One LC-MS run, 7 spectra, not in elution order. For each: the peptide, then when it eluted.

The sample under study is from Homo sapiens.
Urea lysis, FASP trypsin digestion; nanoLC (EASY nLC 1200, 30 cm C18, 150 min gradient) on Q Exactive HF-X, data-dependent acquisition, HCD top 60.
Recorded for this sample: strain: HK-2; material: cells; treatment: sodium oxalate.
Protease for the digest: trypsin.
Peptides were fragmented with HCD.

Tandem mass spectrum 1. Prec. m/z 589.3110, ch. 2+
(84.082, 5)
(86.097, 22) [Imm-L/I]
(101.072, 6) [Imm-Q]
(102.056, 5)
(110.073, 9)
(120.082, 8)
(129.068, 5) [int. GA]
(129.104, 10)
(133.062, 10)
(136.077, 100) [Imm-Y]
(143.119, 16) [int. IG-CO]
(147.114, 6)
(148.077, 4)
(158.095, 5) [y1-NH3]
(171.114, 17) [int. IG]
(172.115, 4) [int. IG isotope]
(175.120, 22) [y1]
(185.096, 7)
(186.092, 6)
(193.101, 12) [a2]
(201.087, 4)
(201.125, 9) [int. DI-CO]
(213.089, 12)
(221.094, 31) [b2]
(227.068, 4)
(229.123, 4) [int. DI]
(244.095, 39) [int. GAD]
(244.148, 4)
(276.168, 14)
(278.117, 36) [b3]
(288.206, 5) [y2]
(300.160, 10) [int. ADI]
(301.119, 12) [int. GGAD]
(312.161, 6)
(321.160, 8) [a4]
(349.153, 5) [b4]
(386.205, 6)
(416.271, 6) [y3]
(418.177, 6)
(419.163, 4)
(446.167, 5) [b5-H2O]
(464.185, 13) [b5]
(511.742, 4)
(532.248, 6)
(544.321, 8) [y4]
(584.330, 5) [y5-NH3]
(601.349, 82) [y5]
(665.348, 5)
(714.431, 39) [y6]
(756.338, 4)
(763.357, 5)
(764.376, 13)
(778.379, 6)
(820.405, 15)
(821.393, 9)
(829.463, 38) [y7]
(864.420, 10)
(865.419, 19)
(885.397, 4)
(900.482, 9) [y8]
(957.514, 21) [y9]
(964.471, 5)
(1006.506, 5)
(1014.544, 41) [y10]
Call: YGGADIGQQIR
Certainty: 99%
Eluted at 20.6 min

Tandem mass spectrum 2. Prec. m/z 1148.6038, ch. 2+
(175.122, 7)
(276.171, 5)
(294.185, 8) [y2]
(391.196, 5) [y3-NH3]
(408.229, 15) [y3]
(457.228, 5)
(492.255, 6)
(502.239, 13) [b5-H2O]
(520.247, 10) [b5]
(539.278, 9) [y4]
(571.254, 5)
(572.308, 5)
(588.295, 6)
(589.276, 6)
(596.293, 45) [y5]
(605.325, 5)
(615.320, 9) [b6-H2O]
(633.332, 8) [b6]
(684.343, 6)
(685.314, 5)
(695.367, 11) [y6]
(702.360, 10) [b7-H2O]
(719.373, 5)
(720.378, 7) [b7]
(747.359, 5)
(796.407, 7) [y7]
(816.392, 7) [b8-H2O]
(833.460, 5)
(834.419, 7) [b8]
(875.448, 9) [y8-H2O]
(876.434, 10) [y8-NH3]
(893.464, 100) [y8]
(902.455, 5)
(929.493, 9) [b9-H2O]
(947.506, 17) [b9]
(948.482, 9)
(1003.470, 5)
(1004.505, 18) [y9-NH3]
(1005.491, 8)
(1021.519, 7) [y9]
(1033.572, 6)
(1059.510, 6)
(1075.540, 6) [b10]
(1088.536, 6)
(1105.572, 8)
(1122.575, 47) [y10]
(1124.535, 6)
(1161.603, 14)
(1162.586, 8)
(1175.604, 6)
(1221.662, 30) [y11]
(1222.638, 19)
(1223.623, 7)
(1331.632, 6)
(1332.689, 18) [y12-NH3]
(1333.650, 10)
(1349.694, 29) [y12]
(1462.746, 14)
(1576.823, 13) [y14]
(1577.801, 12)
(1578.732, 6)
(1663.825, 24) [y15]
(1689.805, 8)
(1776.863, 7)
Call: LDFGSLSNLQVTQPTVGMNFK
Certainty: 99%
Eluted at 125.7 min

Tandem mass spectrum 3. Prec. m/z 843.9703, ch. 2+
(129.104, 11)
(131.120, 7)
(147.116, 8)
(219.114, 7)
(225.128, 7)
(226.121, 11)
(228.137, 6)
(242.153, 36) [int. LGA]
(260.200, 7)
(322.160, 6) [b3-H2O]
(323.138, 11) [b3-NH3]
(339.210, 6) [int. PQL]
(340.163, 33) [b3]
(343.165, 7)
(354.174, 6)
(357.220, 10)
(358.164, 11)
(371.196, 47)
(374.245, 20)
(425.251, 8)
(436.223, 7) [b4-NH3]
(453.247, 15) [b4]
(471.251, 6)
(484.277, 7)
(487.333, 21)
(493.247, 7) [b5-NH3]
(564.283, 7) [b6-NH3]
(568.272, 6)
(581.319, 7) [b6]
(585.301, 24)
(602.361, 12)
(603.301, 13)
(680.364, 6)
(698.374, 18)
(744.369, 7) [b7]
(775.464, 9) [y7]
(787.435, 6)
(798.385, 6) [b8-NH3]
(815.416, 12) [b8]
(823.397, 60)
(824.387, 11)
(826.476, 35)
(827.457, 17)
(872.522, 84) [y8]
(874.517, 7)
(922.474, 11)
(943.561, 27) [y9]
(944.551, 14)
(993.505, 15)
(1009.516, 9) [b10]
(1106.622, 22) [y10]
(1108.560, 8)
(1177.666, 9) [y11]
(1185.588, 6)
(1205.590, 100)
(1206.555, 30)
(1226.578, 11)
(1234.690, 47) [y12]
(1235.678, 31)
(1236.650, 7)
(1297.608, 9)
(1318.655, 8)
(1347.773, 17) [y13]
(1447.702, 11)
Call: NPQLGAYAPPPHVIGR
Certainty: 99%
Eluted at 34.0 min

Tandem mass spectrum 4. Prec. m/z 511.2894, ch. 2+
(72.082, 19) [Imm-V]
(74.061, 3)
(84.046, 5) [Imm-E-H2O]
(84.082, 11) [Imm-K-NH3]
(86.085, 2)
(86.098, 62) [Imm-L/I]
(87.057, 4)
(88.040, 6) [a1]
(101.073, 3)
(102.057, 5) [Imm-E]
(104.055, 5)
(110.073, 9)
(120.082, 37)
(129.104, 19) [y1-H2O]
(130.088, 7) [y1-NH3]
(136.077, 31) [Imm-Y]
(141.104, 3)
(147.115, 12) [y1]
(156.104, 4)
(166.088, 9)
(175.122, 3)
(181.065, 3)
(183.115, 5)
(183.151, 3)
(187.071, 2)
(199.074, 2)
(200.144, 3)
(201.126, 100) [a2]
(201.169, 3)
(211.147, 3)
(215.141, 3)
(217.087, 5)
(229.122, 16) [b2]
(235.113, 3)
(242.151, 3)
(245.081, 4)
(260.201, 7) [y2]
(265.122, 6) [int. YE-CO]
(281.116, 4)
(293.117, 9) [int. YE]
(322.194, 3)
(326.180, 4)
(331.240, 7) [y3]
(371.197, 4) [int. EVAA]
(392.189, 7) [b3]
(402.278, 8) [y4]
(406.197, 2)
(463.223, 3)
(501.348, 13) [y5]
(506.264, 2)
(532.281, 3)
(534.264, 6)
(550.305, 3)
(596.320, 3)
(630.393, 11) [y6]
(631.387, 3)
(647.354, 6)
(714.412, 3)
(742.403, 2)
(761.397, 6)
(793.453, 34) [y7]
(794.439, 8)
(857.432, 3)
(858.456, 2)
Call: DIYEVAALK
Certainty: 99%
Eluted at 48.2 min

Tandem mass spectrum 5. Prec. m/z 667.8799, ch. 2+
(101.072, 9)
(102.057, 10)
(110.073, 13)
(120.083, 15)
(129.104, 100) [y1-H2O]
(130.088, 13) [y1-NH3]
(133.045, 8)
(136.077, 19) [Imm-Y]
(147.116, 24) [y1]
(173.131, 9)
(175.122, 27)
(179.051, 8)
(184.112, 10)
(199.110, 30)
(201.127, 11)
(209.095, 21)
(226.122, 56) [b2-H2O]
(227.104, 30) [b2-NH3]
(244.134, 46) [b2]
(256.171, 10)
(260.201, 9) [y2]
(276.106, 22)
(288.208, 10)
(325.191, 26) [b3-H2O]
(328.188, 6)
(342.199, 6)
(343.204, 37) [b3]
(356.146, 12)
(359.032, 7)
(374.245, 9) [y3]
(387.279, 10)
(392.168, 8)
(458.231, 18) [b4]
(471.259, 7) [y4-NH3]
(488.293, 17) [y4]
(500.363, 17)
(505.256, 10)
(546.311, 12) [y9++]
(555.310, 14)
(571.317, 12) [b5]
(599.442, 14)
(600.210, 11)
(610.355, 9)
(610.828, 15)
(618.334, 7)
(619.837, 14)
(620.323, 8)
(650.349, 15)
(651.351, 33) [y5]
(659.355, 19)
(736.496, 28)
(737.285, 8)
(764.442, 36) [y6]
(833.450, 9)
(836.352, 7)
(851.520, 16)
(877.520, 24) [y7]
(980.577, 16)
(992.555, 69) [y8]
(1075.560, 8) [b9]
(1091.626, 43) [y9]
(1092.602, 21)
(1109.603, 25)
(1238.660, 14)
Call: DKVDILYNNIK
Certainty: 99%
Eluted at 32.8 min

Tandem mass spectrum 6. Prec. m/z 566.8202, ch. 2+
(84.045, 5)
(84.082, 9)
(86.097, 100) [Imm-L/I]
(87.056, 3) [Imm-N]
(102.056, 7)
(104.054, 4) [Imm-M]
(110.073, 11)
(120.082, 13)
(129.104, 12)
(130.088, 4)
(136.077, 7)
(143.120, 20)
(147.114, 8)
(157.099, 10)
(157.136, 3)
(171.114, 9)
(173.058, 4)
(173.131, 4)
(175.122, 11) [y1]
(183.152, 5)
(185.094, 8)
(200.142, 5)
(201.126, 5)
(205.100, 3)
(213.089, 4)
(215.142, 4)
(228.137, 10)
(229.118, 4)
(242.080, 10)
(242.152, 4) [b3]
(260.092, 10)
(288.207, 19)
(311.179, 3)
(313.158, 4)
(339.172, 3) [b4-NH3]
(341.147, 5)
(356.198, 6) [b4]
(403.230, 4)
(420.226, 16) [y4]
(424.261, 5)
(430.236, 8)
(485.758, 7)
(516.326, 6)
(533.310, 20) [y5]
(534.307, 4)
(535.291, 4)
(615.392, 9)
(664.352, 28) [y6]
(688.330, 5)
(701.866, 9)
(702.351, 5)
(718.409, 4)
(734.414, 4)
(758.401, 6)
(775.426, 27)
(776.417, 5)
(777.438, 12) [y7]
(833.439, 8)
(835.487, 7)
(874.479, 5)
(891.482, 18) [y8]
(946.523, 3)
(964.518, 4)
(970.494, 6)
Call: AGINLMIGSTR
Certainty: 99%
Eluted at 51.2 min

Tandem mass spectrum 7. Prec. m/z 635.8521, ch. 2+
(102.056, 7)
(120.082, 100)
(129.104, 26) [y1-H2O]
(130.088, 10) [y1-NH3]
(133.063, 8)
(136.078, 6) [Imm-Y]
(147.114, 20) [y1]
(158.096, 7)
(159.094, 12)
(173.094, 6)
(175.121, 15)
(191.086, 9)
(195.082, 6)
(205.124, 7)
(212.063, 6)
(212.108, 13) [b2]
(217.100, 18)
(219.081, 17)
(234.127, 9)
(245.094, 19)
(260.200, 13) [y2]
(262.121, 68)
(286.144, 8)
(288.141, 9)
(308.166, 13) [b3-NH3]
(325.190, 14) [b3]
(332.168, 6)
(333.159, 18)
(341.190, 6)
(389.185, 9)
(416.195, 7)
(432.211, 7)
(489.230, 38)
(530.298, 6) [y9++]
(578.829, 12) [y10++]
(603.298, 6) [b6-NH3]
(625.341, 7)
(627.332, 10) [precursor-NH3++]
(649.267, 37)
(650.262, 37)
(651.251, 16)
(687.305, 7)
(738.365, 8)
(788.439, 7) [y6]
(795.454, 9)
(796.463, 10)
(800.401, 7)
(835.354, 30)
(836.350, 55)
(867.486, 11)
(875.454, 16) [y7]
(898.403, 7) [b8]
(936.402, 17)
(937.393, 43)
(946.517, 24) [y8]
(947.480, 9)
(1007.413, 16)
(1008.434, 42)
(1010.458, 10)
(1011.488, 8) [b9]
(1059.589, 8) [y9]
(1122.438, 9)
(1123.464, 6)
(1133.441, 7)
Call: NPLASHDYILK
Certainty: 99%
Eluted at 25.9 min